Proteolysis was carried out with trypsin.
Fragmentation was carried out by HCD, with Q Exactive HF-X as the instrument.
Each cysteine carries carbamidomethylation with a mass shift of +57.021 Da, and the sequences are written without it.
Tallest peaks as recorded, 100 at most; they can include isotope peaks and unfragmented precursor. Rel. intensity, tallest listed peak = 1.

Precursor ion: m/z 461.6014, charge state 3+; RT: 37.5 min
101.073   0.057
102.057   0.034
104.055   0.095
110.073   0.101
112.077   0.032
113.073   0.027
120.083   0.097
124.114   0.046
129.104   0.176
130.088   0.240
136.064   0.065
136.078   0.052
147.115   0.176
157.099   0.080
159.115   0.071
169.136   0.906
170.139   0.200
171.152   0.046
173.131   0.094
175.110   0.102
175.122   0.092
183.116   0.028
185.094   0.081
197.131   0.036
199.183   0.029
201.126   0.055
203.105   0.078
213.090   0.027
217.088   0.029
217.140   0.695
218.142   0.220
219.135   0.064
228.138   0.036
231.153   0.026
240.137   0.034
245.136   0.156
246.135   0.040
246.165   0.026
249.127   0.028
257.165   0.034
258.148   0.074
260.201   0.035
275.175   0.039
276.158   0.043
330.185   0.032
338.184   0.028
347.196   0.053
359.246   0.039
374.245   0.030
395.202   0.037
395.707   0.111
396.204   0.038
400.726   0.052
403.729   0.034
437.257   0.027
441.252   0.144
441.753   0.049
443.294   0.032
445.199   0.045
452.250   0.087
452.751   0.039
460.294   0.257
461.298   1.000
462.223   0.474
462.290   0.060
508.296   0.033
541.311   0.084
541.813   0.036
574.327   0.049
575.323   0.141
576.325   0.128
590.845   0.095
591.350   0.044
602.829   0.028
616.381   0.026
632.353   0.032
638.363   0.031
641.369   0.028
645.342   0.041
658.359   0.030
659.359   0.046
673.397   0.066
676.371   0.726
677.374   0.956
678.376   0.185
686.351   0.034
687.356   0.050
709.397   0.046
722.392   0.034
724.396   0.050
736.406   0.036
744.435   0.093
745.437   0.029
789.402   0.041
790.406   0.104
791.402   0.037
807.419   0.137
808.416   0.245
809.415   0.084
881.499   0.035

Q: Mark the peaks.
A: 147.115 = y1; 275.175 = y2; 374.245 = y3; 574.327 = y5; 673.397 = y6; 744.435 = y7; 881.499 = y8; 441.252 = y8++; 541.311 = y10++; 590.845 = y11++; 641.369 = y12++; 203.105 = b2; 129.104 = y1-H2O; 130.088 = y1-NH3; 257.165 = y2-H2O; 258.148 = y2-NH3; 185.094 = b2-H2O; 175.110 = a2; 101.073 = Q immonium; 102.057 = E immonium; 110.073 = H immonium; 441.753 = y8++ M+1; 541.813 = y10++ M+1; 591.350 = y11++ M+1; 745.437 = y7 M+1

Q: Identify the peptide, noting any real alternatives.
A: TTVSLHAVAEVQK (99%)

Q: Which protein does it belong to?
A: Protein RecA (recA, A0AAW9K4X1, Carnobacterium maltaromaticum), residues 72 to 84.

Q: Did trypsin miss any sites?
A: It has none.